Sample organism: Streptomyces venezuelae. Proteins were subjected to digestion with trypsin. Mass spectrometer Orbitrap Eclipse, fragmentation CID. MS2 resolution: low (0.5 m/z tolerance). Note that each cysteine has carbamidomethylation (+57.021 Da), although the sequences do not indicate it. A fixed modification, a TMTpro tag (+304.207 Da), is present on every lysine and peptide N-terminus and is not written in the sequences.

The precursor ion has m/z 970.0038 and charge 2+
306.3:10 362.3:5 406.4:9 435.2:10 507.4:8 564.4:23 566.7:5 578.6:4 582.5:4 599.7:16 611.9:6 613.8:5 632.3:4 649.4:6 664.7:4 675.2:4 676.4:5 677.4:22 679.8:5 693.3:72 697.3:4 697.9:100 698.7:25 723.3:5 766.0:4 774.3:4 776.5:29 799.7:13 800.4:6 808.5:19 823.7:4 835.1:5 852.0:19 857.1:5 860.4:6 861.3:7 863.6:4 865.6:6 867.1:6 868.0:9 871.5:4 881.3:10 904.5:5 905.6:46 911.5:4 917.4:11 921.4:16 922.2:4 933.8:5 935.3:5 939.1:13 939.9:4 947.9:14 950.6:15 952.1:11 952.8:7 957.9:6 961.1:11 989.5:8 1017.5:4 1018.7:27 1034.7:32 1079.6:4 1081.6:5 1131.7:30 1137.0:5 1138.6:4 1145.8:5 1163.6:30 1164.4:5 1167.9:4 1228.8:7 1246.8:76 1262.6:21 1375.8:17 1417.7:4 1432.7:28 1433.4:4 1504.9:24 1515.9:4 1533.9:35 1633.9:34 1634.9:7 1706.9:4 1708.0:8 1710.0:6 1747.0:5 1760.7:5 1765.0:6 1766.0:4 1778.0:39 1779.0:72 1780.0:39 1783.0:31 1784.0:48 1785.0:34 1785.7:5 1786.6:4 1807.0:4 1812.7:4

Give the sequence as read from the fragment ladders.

With m/z 970.0038 and charge 2+, the precursor has a neutral mass of 1937.993 Da.

y series from the C-terminal end, starting value H2O + H+ (19.018):
y2 306.3: +287.3 = perhaps M + R, or T + W (order unknown)
y3 435.2: +128.9 = E
y5 693.3: +258.1 = a gap consistent with E + E
y6 808.5: +115.2 = D
y7 921.4: +112.9 = L/I
y8 1034.7: +113.3 = L/I
y9 1163.6: +128.9 = E
y10 1262.6: +99.0 = V
y12 1432.7: +170.1 = perhaps A + V, or G + L/I (order unknown)
y13 1533.9: +101.2 = T
From the final y ion to the full peptide (MH+): 405.1 = T with the terminal +304.21

Reading from the N-terminal end, the b series starts at a proton (1.007):
b1 406.4: +405.4 = T with the terminal +304.21
b2 507.4: +101.0 = T
b4 677.4: +170.0 = perhaps A + V, or G + L/I (order unknown)
b5 776.5: +99.1 = V
b6 905.6: +129.1 = E
b7 1018.7: +113.1 = L/I
b8 1131.7: +113.0 = L/I
b9 1246.8: +115.1 = D
b11 1504.9: +258.1 = a gap consistent with E + E
b12 1633.9: +129.0 = E
b13 1765.0: +131.1 = M
The gap from the last b ion to the whole peptide (MH+, less water) is 156.0, which corresponds to R

Combined: TT{170.0}VELLD{258.1}EMR. These steps give only the mass of each gap. L stands for leucine or isoleucine, which have the same mass.

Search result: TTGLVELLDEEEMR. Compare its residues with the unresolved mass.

- GL: calculated 170.106, observed 170.0
- EE: calculated 258.085, observed 258.1
The peptide's calculated mass is 1937.994 Da.

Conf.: almost certain
Peak identities: 1246.8 is b9; 693.3 is y5; 905.6 is b6; 1533.9 is y13; 1633.9 is b12; 1034.7 is y8; 1163.6 is y9; 1131.7 is b8; 776.5 is b5; 1432.7 is y12; 1018.7 is b7; 1504.9 is b11; 564.4 is b3 or y4; 677.4 is b4; 1262.6 is y10; 808.5 is y6; 1375.8 is b10 or y11; 921.4 is y7; 961.1 is precursor-H2O^2; 306.3 is y2; 435.2 is y3; 406.4 is b1; 507.4 is b2; 1228.8 is b9-H2O; 1634.9 is b12 iso1; 1765.0 is b13; 649.4 is a4; 904.5 is y7-NH3; 1164.4 is y9 iso1; 1747.0 is b13-H2O; 676.4 is y5-NH3; 922.2 is y7 iso1; 1766.0 is b13 iso1; 582.5 is y9^2; 1017.5 is y8-NH3; 1515.9 is y13-H2O